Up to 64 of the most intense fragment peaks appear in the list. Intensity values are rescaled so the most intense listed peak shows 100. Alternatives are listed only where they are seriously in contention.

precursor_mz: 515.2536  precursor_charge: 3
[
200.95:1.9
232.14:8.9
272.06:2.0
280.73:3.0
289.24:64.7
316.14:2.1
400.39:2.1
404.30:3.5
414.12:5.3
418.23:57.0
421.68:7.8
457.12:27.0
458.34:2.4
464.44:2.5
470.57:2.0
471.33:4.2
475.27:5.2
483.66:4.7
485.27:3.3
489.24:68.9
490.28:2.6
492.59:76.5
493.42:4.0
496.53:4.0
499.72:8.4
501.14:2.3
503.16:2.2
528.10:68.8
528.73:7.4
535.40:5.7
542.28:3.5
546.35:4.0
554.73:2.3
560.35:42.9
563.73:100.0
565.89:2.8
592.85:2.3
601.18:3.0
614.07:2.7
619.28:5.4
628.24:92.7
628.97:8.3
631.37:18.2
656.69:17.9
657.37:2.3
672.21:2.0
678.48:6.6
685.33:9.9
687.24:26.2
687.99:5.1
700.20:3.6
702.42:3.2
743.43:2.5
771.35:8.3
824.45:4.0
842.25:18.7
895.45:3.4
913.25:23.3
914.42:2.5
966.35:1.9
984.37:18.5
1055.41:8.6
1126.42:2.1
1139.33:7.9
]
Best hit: GLGGESGAAAAAAAAEGGR - 50% / GIGGESGAAAAAAAAEGGR - 50%
Precursor neutral mass: 1542.739 Da
Marked peaks (top candidate):
y2: 232.14
y6^2: 280.73
y3: 289.24
b5: 414.12
y4: 418.23
b11^2: 421.68
b12^2: 457.12
y5: 489.24
y5 13C: 490.28
b13^2: 492.59
b6: 501.14
b14^2: 528.10
y6-H2O: 542.28
y6: 560.35
b15^2: 563.73
y14^2: 565.89
b16^2: 628.24
y7: 631.37
b17^2: 656.69
b18^2 or y8-NH3: 685.33
y17^2: 687.24
b9: 700.20
y8: 702.42
b10: 771.35
b11: 842.25
b12-H2O: 895.45
b12: 913.25
b12 13C: 914.42
b13: 984.37
b14: 1055.41
b15: 1126.42

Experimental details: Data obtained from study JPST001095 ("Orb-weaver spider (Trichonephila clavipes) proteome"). Species sampled: Trichonephila clavipes. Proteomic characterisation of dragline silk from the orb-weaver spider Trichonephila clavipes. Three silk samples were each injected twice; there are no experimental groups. Sample conditions: material: dragline silk. Protease used: trypsin. The data come from LTQ Orbitrap. Fragment m/z values are accurate only to about 0.5.